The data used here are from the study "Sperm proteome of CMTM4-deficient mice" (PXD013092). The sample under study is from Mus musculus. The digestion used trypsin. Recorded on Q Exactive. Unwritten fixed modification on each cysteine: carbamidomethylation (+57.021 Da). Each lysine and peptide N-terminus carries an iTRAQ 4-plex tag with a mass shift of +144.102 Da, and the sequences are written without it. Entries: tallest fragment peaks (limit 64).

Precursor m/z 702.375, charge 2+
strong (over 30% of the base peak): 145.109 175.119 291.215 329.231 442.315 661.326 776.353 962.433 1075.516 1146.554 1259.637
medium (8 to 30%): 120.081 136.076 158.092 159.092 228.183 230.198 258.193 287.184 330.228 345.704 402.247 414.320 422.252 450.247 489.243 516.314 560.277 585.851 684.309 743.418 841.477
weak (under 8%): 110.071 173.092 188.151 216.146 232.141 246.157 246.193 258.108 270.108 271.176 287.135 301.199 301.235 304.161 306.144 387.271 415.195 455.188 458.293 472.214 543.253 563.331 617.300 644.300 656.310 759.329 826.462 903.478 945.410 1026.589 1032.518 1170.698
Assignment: LAIWDTAGQER [very high]
Mods: only the fixed ones | Chemical formula: C59[13C]3H98N17[15N]O19 | Share of listed intensity explained: 62% | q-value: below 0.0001 | Neutral mass: 1402.735 Da | Order not shown by the fragments: G8-Q9
Peak annotations:
- 145.11: tag ion
- 158.09: y1-NH3
- 159.09: immonium W
- 173.09: int(TA)
- 175.12: y1
- 230.20: a1
- 258.11: int(QE)
- 258.19: b1
- 287.14: y2-NH3
- 301.24: a2
- 304.16: y2
- 329.23: b2
- 414.32: a3
- 415.20: y3-NH3
- 442.32: b3
- 472.21: y4-NH3
- 489.24: y4
- 543.25: y5-NH3
- 560.28: y5
- 644.30: y6-NH3
- 661.33: y6
- 743.42: b5
- 759.33: y7-NH3
- 776.35: y7
- 826.46: b6-H2O
- 945.41: y8-NH3
- 962.43: y8
- 1075.52: y9
- 1146.55: y10